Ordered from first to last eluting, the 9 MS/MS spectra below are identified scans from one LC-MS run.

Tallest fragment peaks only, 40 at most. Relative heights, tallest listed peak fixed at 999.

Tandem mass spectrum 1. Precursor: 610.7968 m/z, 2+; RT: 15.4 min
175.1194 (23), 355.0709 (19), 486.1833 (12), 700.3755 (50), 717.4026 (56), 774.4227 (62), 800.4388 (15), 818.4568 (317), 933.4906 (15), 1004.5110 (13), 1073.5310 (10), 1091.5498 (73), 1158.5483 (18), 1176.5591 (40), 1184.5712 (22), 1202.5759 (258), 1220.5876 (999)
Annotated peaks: 1220.5876 -> p | 818.4568 -> y7 | 1091.5498 -> y10 | 717.4026 -> y6 | 700.3755 -> y6-NH3 | 175.1194 -> y1 | 933.4906 -> y8 | 800.4388 -> y7-H2O | 1004.5110 -> y9 | 486.1833 -> b5-H2O | 1073.5310 -> y10-H2O
Proposed peptide: ESADTPTSTRR - 0.99
Calculated mass: 1219.5793 Da
Measured neutral mass: 1219.579 Da

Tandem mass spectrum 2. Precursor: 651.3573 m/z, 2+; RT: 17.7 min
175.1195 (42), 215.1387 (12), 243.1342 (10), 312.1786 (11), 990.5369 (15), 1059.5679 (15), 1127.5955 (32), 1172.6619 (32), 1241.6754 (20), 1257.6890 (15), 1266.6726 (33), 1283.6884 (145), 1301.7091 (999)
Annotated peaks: 1301.7091 -> p | 175.1195 -> y1 | 1127.5955 -> b9 | 1172.6619 -> y9 | 990.5369 -> b8 | 1059.5679 -> y8 | 215.1387 -> a2 | 312.1786 -> y2 | 243.1342 -> b2
Proposed peptide: ELFQSKTRHR - 0.90
Calculated mass: 1300.7000 Da
Measured neutral mass: 1300.700 Da

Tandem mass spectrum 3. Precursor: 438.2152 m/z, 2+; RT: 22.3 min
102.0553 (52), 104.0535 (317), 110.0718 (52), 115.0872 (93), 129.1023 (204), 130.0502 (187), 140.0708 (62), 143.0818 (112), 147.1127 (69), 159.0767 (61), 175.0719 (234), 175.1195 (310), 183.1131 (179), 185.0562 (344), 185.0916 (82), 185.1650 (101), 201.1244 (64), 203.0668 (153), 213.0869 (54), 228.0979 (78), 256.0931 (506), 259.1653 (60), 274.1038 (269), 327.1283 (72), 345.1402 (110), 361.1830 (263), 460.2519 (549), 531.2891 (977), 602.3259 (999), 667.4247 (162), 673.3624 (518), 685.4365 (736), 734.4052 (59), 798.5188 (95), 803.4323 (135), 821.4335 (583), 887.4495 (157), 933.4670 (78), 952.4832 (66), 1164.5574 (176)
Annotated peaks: 602.3259 -> y6 | 531.2891 -> y5 | 460.2519 -> y4 | 673.3624 -> y7 | 256.0931 -> b3-H2O | 185.0562 -> b2-H2O | 175.1195 -> y1 | 274.1038 -> b3 | 361.1830 -> y3 | 175.0719 -> a2 | 203.0668 -> b2 | 143.0818 -> int(AA) | 345.1402 -> b4 | 115.0872 -> int(AA-CO) | 327.1283 -> b4-H2O | 159.0767 -> int(SA)
Proposed peptide: DSAAAVADR - 0.99
Calculated mass: 874.4145 Da
Measured neutral mass: 874.416 Da

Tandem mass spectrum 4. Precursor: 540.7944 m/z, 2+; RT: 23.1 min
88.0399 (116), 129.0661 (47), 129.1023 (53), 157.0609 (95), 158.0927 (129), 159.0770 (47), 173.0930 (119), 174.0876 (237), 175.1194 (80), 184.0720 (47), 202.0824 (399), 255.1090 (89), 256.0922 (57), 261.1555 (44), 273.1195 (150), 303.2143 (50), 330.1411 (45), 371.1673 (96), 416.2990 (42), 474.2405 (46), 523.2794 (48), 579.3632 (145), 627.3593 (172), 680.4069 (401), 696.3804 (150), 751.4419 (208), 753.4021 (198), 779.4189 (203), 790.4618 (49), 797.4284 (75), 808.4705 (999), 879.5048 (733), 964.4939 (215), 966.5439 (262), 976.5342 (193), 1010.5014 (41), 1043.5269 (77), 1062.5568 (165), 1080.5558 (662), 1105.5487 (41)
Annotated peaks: 808.4705 -> y7 | 879.5048 -> y8 | 680.4069 -> y5 | 202.0824 -> b2 | 966.5439 -> y9 | 174.0876 -> a2 | 751.4419 -> y6 | 273.1195 -> b3 | 579.3632 -> y4 | 173.0930 -> int(AT) | 255.1090 -> b3-H2O | 256.0922 -> b3-NH3 | 129.1023 -> y1-H2O | 303.2143 -> y2 | 790.4618 -> y7-H2O | 159.0770 -> int(SA) | 184.0720 -> b2-H2O | 129.0661 -> int(AG) | 330.1411 -> b4 | 416.2990 -> y3
Proposed peptide: NSAGATYIRK - 0.99
Calculated mass: 1079.5724 Da
Measured neutral mass: 1079.574 Da

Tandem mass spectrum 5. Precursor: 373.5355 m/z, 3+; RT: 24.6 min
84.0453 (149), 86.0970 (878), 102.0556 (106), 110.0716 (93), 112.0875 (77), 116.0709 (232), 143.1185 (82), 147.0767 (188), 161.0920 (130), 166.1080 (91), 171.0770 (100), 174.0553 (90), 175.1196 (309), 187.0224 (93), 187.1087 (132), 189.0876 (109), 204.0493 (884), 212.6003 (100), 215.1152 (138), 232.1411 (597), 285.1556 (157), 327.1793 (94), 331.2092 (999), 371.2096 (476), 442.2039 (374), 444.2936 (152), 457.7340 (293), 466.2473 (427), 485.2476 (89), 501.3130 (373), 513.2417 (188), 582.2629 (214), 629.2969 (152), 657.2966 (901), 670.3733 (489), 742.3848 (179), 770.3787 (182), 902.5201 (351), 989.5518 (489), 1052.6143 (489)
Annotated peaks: 331.2092 -> y3 | 657.2966 -> b7-H2O | 86.0970 -> L/I immonium | 232.1411 -> y2 | 989.5518 -> y10 | 442.2039 -> b4-H2O | 501.3130 -> y5 | 902.5201 -> y9 | 175.1196 -> y1 | 513.2417 -> b5-H2O | 770.3787 -> b8-H2O | 444.2936 -> y4 | 84.0453 -> E-H2O immonium | 215.1152 -> y2-NH3 | 189.0876 -> a2 | 102.0556 -> a1 | 166.1080 -> y3^2+ | 112.0875 -> R-NH3 immonium
Proposed peptide: ESSRASGLVGR - 0.99
Calculated mass: 1117.5840 Da
Measured neutral mass: 1117.585 Da

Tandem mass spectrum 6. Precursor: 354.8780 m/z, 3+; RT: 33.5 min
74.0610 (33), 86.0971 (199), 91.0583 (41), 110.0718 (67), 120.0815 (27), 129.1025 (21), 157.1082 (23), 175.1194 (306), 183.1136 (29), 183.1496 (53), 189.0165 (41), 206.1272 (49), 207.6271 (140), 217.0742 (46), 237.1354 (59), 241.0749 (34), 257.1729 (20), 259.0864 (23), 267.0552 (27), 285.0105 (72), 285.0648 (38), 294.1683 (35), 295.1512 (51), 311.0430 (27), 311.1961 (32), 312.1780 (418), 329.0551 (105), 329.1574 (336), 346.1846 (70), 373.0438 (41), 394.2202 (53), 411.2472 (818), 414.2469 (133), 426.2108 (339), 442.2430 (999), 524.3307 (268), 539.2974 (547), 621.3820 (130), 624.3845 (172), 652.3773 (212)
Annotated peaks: 442.2430 -> b4 | 411.2472 -> y3 | 539.2974 -> b5 | 312.1780 -> y2 | 329.1574 -> b3 | 175.1194 -> y1 | 524.3307 -> y4 | 652.3773 -> b6 | 86.0971 -> L/I immonium | 624.3845 -> a6 | 414.2469 -> a4 | 621.3820 -> y5 | 110.0718 -> H immonium | 237.1354 -> int(VH) | 394.2202 -> y3-NH3 | 295.1512 -> y2-NH3 | 206.1272 -> y3^2+ | 294.1683 -> y2-H2O | 311.1961 -> y5^2+ | 157.1082 -> y1-H2O
Proposed peptide: GRDIPIVHR - 0.99
Calculated mass: 1061.6094 Da
Measured neutral mass: 1061.612 Da

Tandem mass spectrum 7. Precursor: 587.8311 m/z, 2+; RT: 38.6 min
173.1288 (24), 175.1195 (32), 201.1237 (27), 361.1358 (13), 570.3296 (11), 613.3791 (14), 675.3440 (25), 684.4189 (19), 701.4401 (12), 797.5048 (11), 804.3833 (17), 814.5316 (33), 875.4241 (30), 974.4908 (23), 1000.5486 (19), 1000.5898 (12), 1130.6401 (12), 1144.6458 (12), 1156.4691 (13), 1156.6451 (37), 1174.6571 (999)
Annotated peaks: 1174.6571 -> p | 814.5316 -> y7 | 175.1195 -> y1 | 684.4189 -> y6-NH3 | 1000.5486 -> b10 | 613.3791 -> y5-NH3 | 361.1358 -> b4 | 701.4401 -> y6 | 1000.5898 -> y9 | 797.5048 -> y7-NH3
Proposed peptide: SSGELATVVRR - 0.90
Calculated mass: 1173.6466 Da
Measured neutral mass: 1173.648 Da

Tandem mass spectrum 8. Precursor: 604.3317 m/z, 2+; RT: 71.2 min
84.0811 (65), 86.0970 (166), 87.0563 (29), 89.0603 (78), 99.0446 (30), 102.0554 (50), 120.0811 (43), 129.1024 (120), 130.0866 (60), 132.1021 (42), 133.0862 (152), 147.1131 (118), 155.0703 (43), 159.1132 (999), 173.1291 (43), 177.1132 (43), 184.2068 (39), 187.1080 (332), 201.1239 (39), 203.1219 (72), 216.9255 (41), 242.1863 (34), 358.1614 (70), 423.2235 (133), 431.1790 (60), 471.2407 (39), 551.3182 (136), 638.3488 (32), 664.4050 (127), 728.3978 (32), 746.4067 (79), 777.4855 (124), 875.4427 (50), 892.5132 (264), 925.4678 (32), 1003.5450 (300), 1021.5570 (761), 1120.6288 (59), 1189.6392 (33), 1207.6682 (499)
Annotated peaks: 159.1132 -> a2 | 1021.5570 -> y8 | 187.1080 -> b2 | 1003.5450 -> y8-H2O | 892.5132 -> y7 | 86.0970 -> L/I immonium | 551.3182 -> y4 | 423.2235 -> y3 | 664.4050 -> y5 | 777.4855 -> y6 | 129.1024 -> y1-H2O | 147.1131 -> y1 | 358.1614 -> int(EDL) | 84.0811 -> K-NH3 immonium | 431.1790 -> b4 | 130.0866 -> y1-NH3 | 1120.6288 -> y9 | 102.0554 -> E immonium | 120.0811 -> F immonium | 242.1863 -> int(LK)
Proposed peptide: SVEDLLKFEK - 0.99
Calculated mass: 1206.6496 Da
Measured neutral mass: 1206.649 Da

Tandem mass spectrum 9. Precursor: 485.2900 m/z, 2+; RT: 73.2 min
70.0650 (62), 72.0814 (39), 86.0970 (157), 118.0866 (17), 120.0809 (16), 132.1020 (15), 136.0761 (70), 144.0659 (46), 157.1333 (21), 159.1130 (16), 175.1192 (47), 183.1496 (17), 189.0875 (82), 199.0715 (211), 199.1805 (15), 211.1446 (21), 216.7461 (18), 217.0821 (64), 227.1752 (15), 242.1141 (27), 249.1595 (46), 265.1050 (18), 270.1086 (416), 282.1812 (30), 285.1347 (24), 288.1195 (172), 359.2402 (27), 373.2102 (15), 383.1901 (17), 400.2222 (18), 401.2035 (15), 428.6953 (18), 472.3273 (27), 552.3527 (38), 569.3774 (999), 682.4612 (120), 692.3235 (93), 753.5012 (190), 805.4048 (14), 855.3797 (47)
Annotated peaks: 569.3774 -> y5 | 270.1086 -> b3-H2O | 199.0715 -> b2-H2O | 753.5012 -> y7 | 288.1195 -> b3 | 86.0970 -> L/I immonium | 682.4612 -> y6 | 189.0875 -> a2 | 217.0821 -> b2 | 70.0650 -> P immonium | 552.3527 -> y5-NH3 | 282.1812 -> int(AIP) | 359.2402 -> y3 | 472.3273 -> y4 | 211.1446 -> int(IP) | 183.1496 -> int(IP-CO) | 383.1901 -> b4-H2O | 227.1752 -> int(IL) | 401.2035 -> b4 | 373.2102 -> a4 | 199.1805 -> int(IL-CO)
Proposed peptide: SEAIPILRA - 0.98
Calculated mass: 968.5655 Da
Measured neutral mass: 968.565 Da

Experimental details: Sample source (organism): Homo sapiens. Recorded for this sample: extract: MHC class I immunoprecipitated peptides. Keep in mind that nobody digested this sample with a protease before measuring it. Acquisition instrument: orbitrap.